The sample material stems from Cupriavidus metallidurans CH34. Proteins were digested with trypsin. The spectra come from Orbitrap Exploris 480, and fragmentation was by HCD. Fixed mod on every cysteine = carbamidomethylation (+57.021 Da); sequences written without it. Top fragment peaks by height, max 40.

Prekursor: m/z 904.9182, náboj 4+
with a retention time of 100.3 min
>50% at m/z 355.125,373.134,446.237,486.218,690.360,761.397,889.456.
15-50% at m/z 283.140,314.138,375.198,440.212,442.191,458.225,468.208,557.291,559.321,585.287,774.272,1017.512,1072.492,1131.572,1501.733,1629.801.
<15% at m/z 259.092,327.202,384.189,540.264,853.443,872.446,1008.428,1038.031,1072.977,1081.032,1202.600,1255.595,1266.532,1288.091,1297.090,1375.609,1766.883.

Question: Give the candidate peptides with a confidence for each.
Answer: EENLVPDTQGCDVYMVHQGELANQQAMIAAER
Estimated confidence: 99%
Other contenders: none

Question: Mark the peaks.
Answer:
- b2+, 259.092
- internal NLV, 327.202
- b3-H2O+, 355.125
- b3+, 373.134
- y3+, 375.198
- internal PDTQ, 442.191
- y4+, 446.237
- a4+, 458.225
- b4-H2O+, 468.208
- b4+, 486.218
- a5+, 557.291
- y5+, 559.321
- b5+, 585.287
- y6+, 690.360
- y7+, 761.397
- y8+, 889.456
- y9+, 1017.512
- y11+, 1202.600
- y14+, 1501.733
- y15+, 1629.801

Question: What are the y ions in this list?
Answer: y3, y4, y5, y6, y7, y8, y9, y11, y14 and y15.

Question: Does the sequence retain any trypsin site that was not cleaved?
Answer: Zero missed sites.